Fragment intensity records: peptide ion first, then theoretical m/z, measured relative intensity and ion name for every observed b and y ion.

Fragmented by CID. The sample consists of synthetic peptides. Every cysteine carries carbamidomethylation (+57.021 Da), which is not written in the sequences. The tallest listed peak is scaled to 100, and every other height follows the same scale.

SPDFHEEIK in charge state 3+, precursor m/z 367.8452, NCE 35
130.60 2 y2++
147.11 4 y1
185.09 8 b2
260.20 7 y2
292.63 7 b5++
300.12 12 b3
328.17 4 y5++
357.15 4 b6++
389.24 2 y3
401.71 43 y6++
421.67 8 b7++
447.19 1 b4
459.22 55 y7++
478.21 2 b8++
507.75 100 y8++
518.28 7 y4
655.34 1 y5

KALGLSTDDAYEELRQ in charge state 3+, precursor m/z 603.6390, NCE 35
303.18 9 y2
337.68 2 y5++
416.26 10 y3
419.21 7 y6++
451.23 2 b9++
454.73 1 y7++
483.33 8 b5
486.75 8 b10++
512.24 1 y8++
545.30 18 y4
568.29 12 b11++
570.36 2 b6
632.81 11 b12++
663.79 4 y11++
674.35 19 y5
697.33 10 b13++
753.87 17 b14++
786.44 7 b8
831.92 100 b15++
837.41 5 y6
840.91 4 y15++
901.46 2 b9
972.50 10 b10
1135.56 3 b11

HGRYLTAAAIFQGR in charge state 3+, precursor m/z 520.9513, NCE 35
175.12 1 y1
232.14 3 y2
254.14 2 y4++
310.68 4 y5++
314.17 3 b5++
360.20 13 y3
364.70 9 b6++
400.21 25 b7++
435.73 60 b8++
471.25 100 b9++
507.27 63 y4
527.79 12 b10++
601.33 7 b11++
620.35 32 y5
627.34 3 b5
665.36 6 b12++
683.88 1 y12++
691.39 24 y6
693.87 2 b13++
712.39 16 y13++
728.38 2 b6
762.43 10 y7
799.42 6 b7
833.46 4 y8
870.46 6 b8
941.50 11 b9
1054.58 2 b10

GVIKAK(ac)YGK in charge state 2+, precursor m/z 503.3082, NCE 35
147.11 2 y1
157.10 3 b2
204.13 8 y2
235.16 1 b5++
270.18 7 b3
367.20 18 y3
368.72 22 y6++
398.28 11 b4
401.74 2 b7++
425.26 97 y7++
430.26 2 b8++
469.31 7 b5
474.80 6 y8++
537.30 19 y4
608.34 100 y5
639.42 15 b6
736.44 66 y6
802.48 15 b7
849.52 27 y7
859.50 16 b8

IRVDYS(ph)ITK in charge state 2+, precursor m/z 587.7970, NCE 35
248.16 22 y2
270.19 9 b2
324.18 1 b5++
346.16 1 y5++
361.24 20 y3
369.26 8 b3
403.67 1 y6++
407.68 2 b6++
453.20 2 y7++
464.22 2 b7++
484.29 100 b4
514.74 4 b8++
528.24 9 y4
531.26 9 y8++
647.35 11 b5
691.31 23 y5
806.33 6 y6
814.35 2 b6
905.40 11 y7
927.43 5 b7
1028.48 7 b8

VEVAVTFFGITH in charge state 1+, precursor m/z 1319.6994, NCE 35
370.21 2 y3
399.22 5 b4
427.23 33 y4
498.29 4 b5
574.30 74 y5
599.34 6 b6
721.37 60 y6
746.41 19 b7
822.41 89 y7
893.48 51 b8
921.48 35 y8
950.50 68 b9
992.52 45 y9
1063.58 49 b10
1091.59 100 y10
1164.63 23 b11
1220.63 2 y11

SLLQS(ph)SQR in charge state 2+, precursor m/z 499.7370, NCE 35
175.12 4 y1
201.12 25 b2
303.18 8 y2
314.21 22 b3
343.14 3 y5++
399.68 74 y6++
442.27 100 b4
456.22 9 y7++
557.21 34 y4
685.27 15 y5
798.35 29 y6
824.35 2 b7

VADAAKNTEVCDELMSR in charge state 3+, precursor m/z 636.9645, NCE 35
197.10 1 y3++
262.15 15 y2
286.14 6 b3
335.68 3 b7++
357.18 5 b4
375.68 3 y6++
386.20 2 b8++
393.19 29 y3
428.21 9 b5
450.72 21 b9++
455.69 35 y7++
500.26 20 b10++
505.23 36 y8++
506.28 36 y4
556.31 6 b6
569.75 7 y9++
580.27 22 b11++
620.27 17 y10++
670.35 12 b7
677.29 2 y11++
702.31 26 b13++
741.34 14 y12++
750.35 53 y6
758.85 27 b14++
771.40 7 b8
776.86 17 y13++
812.38 13 y14++
824.37 28 b15++
867.89 8 b16++
869.89 100 y15++
900.44 34 b9
905.41 14 y16++
910.38 47 y7
999.51 27 b10
1009.44 16 y8
1159.54 2 b11

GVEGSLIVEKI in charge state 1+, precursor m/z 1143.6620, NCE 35
343.16 7 b4
389.24 4 y3
430.19 4 b5
488.31 37 y4
543.28 40 b6
601.39 32 y5
656.36 60 b7
714.48 17 y6
755.43 84 b8
801.51 9 y7
858.53 49 y8
884.47 100 b9
987.57 28 y9
1012.57 46 b10
1086.64 2 y10

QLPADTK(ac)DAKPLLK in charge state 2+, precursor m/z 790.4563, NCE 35
242.15 1 b2
410.24 4 b4
470.33 17 y4
525.27 2 b5
528.33 11 y9++
585.84 4 y10++
598.43 3 y5
604.32 2 b11++
621.36 1 y11++
626.31 1 b6
660.86 11 b12++
669.47 100 y6
717.40 6 b13++
726.43 12 y13++
784.49 2 y7
911.45 6 b8
954.60 2 y8
982.48 2 b9
1055.65 9 y9
1110.58 4 b10
1170.67 5 y10
1241.71 2 y11
1320.72 2 b12
1338.76 16 y12
1433.80 6 b13
1451.85 10 y13

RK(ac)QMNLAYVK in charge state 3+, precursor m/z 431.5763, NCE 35
147.11 10 y1
228.14 20 b3++
240.64 2 y4++
246.18 11 y2
293.66 9 b4++
297.19 9 y5++
327.21 5 b2
350.68 56 b5++
354.21 12 y6++
407.22 100 b6++
409.24 58 y3
419.73 16 y7++
442.74 12 b7++
455.27 51 b3
480.28 87 y4
483.76 1 y8++
524.27 9 b8++
568.81 4 y9++
573.81 9 b9++
586.31 19 b4
593.37 41 y5
700.36 16 b5
707.41 24 y6
838.45 4 y7

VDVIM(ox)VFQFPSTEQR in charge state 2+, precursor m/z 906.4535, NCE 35
303.18 3 y2
314.17 2 b3
427.26 1 b4
432.22 5 y3
533.27 3 y4
574.29 8 b5
620.30 6 y5
673.36 13 b6
693.33 1 y11++
717.35 100 y6
749.87 7 y12++
799.41 3 y13++
820.43 13 b7
864.42 51 y7
948.49 28 b8
992.48 21 y8
1095.55 60 b9
1139.55 30 y9
1192.61 4 b10
1238.62 11 y10
1279.64 2 b11
1380.69 3 b12
1385.65 8 y11
1509.73 2 b13
1637.79 3 b14